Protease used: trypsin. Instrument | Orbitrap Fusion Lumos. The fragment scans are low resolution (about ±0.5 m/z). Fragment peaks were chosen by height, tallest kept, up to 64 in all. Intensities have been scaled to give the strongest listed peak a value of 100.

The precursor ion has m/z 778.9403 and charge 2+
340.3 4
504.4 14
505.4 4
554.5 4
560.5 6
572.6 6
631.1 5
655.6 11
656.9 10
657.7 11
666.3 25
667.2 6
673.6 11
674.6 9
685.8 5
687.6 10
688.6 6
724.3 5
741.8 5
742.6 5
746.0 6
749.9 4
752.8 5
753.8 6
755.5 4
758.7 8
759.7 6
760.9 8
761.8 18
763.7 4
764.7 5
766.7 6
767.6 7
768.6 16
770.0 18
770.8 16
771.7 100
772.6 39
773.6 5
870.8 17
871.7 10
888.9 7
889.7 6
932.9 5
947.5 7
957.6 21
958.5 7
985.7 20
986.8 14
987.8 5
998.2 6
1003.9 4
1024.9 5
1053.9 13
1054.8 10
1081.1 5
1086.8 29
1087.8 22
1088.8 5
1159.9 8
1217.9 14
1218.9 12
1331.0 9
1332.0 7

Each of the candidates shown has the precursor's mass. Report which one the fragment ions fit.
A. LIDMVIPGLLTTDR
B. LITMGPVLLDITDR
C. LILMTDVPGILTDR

Selected: C, LILMTDVPGILTDR. The b and y ions that match come to 5 for A, 4 for B and 13 for C.

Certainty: firm, 99%
What each peak is:
771.7	y7
772.6	y7 isotope
1086.8	y10
666.3	y12(2+)
1087.8	y10 isotope
985.7	y9
770.0	parent-H2O(2+)
870.8	y8
768.6	b7-H2O
1217.9	y11
504.4	y4
986.8	y9 isotope
1053.9	b10
1218.9	y11 isotope
687.6	b6
1054.8	b10 isotope
871.7	y8 isotope
1331.0	y12
674.6	y6
758.7	a7
1332.0	y12 isotope
753.8	y7-H2O
572.6	b5
688.6	b6 isotope
505.4	y4 isotope
340.3	b3
554.5	b5-H2O